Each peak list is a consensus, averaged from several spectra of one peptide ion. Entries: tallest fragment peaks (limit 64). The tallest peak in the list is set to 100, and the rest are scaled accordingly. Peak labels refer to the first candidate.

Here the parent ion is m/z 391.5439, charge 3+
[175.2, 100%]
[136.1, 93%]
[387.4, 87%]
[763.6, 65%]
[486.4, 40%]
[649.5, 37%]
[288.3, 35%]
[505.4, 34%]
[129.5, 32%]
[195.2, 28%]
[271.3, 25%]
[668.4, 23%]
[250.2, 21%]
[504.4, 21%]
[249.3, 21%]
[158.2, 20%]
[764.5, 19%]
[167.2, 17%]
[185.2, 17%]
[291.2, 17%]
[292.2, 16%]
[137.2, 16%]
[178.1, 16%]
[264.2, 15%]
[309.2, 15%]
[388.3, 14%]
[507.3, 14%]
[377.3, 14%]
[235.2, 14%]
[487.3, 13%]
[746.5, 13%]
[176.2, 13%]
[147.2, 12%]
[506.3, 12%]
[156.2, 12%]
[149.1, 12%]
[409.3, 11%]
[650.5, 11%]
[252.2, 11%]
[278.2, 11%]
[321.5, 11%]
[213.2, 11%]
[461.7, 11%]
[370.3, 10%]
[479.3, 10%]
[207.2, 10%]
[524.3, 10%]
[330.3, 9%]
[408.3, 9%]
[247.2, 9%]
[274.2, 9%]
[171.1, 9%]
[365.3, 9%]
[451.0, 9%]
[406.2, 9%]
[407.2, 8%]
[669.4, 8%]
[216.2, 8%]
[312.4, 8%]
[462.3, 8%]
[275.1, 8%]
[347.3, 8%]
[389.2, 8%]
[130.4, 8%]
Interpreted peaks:
175.2 → y1 +R
288.3 → y2 +L
387.4 → y3 +V
486.4 → y4 +V
649.5 → y5 +Y
763.6 → y6 +N
451.0 → y7²⁺ +H
479.3 → y8²⁺ +G
216.2 → b2 +TN
524.3 → b5 +GHN
158.2 → y1-NH3
271.3 → y2-NH3
370.3 → y3-NH3
136.1 → immonium Y
388.3 → y3 isotope
487.3 → y4 isotope
650.5 → y5 isotope
764.5 → y6 isotope
Sequences that fit:
1) TNGHNYVVLR [99%]
Theoretical neutral mass: 1171.6098 Da | Intensity explained: 49% | Bond coverage: 8 of 9 | Order taken from the database: T1-N2

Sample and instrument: Taxonomy: Zea mays. Spectra were acquired by HCD fragmentation. The fragment scans are low resolution (about ±0.5 m/z).